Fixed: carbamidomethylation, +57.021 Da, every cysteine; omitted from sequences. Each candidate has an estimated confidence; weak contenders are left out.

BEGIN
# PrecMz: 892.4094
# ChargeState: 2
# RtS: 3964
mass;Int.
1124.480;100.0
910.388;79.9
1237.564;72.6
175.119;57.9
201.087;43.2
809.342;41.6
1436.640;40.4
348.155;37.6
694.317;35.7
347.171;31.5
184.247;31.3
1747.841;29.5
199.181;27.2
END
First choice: AEFAQLDVTDEAGFDR
Certainty: almost certain
Modified residues: none | Molecular formula: C77H114N20O29 | Monoisotopic mass: 1782.8061 Da | Share of listed intensity explained: 86% | Protein's organism: Aspergillus brasiliensis | Observed mass: 1782.804 Da | Order not fixed by the main ion series: A1-E2, A4-Q5, D7-V8, E11-D15
Ion assignments: 175.119: y1 | 201.087: b2 | 347.171: internal FAQ | 348.155: b3 | 694.317: y6 | 809.342: y7 | 910.388: y8 | 1124.480: y10 | 1237.564: y11 | 1436.640: y13

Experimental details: The biological material was derived from Aspergillus brasiliensis CBS 101740. Sample conditions: strain: CBS 101740; material: conidia; treatment: pulsed light; dose: 1.24 J/cm2. Digestion was done with trypsin. The mass spectrometer was Q Exactive HF.